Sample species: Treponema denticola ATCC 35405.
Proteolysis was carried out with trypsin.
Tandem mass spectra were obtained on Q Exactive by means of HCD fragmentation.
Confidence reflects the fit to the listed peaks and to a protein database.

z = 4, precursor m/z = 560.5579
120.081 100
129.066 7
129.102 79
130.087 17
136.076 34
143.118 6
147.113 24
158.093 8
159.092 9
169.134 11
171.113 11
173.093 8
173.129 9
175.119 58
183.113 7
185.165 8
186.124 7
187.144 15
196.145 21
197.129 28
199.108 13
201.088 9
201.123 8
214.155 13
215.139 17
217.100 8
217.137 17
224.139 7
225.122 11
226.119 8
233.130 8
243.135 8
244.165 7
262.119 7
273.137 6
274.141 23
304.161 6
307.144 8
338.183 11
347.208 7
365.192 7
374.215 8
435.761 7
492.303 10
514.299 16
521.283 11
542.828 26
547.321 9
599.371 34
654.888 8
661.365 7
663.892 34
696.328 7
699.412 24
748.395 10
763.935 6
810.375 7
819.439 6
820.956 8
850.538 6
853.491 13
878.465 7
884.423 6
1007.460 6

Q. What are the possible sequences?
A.
- QLGGKDNEAELTLTVRPLER, probability 0.99

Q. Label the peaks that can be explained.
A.
158.093  y1-NH3
175.119  y1
214.155  a2
224.139  y5³⁺
225.122  b2-NH3
304.161  y2
338.183  b4-H2O
435.761  y7²⁺
492.303  y8²⁺
514.299  y4
542.828  y9²⁺
599.371  y10²⁺
654.888  y11-H2O²⁺
663.892  y11²⁺
696.328  b7-NH3
699.412  y12²⁺
763.935  y13²⁺
820.956  y14²⁺
853.491  y7-NH3
878.465  y15²⁺

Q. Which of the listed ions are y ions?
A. y1, y2, y4, y5, y7, y8, y9, y10, y11, y12, y13, y14 and y15.

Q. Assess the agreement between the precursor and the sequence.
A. Calculated m/z: 560.5565; error: +2.5 ppm.